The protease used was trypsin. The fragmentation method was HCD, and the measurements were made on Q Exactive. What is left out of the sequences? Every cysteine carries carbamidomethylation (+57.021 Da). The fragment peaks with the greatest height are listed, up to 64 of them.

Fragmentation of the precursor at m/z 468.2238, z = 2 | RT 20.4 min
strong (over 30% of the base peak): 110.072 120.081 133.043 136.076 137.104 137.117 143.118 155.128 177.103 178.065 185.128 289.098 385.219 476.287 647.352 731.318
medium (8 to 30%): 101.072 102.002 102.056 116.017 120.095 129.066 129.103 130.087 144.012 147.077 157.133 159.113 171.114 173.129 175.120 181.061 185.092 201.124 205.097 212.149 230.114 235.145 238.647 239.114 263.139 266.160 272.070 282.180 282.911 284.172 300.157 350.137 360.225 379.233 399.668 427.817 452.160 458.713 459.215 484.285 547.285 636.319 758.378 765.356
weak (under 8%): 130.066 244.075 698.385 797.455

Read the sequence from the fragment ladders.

Precursor (2+) at m/z 468.2238: neutral mass 934.433 Da.

y-ion ladder, read starting at the C-terminus, from H2O plus a proton (19.018):
y1 155.128: +136.110 = K(+8.01)
y2 284.172: +129.044 = E
y3 385.219: +101.047 = T
y4 484.285: +99.066 = V
y5 647.352: +163.067 = Y
Taking the last y ion from MH+ leaves 288.09 = possibly C(+57.02) + Q (order not shown)

b fragments, read from the N-terminus, starting with one proton (1.007):
b2 289.098: +288.091 = possibly C(+57.02) + Q (order not shown)
b3 452.160: +163.062 = Y

The steps fix [288.091]YVTEK(+8), where a mass stands for residues that they leave open.

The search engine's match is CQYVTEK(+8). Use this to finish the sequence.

The gap of 288.091 is C(cam)Q, calculated 288.089.
The peptide's calculated mass is 934.431 Da.

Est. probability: 0.99
Assignments:
- y1-H2O, 137.12
- y1, 155.13
- a1, 133.04
- immonium Y, 136.08
- y3, 385.22
- y5, 647.35
- b2, 289.10
- y2-H2O, 266.16
- parent-H2O^2, 459.22
- immonium E, 102.06
- y2, 284.17
- y4, 484.29
- b2-NH3, 272.07
- y6-NH3, 758.38
- immonium Q, 101.07
- b3, 452.16